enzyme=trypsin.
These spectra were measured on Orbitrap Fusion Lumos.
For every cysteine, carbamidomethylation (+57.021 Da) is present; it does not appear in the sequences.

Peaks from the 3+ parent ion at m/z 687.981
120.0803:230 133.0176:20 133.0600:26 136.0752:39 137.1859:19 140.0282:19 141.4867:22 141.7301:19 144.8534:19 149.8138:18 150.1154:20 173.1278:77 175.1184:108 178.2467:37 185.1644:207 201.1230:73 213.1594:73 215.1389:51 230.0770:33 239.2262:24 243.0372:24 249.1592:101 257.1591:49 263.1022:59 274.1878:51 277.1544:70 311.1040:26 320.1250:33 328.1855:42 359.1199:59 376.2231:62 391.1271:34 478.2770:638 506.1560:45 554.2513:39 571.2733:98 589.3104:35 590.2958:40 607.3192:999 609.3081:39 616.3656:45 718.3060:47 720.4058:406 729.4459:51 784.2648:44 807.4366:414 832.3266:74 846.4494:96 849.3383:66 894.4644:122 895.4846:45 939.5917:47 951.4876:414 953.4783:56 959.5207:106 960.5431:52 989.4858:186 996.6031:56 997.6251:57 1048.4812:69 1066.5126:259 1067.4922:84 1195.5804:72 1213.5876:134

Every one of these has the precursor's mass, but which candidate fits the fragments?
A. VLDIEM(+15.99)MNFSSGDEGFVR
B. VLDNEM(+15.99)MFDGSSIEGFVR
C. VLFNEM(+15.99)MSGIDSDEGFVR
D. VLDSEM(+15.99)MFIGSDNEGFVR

Pick B, VLDNEM(+15.99)MFDGSSIEGFVR.

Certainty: high, 90%
Alternatives: VLDNEMM(+15.99)FDGSSIEGFVR - very low, 5%
Peak labels for the leading candidate: 120.0803: immonium F | 173.1278: int SI-CO | 175.1184: y1+ | 185.1644: a2+ | 201.1230: int SI | 213.1594: b2+ | 230.0770: int DN | 257.1591: y2-NH3+ | 263.1022: int FD | 274.1878: y2+ | 320.1250: int FDG | 328.1855: b3+ | 359.1199: int DNE | 391.1271: int NEM(+15.99) | 478.2770: y4+ | 506.1560: int DNEM(+15.99) | 554.2513: b5-NH3+ | 571.2733: b5+ | 589.3104: y5-H2O+ | 590.2958: y5-NH3+ | 607.3192: y5+ | 718.3060: b6+ | 720.4058: y6+ | 807.4366: y7+ | 832.3266: b7-NH3+ | 849.3383: b7+ | 894.4644: y8+ | 951.4876: y9+ | 1066.5126: y10+ | 1195.5804: y11-H2O+ | 1213.5876: y11+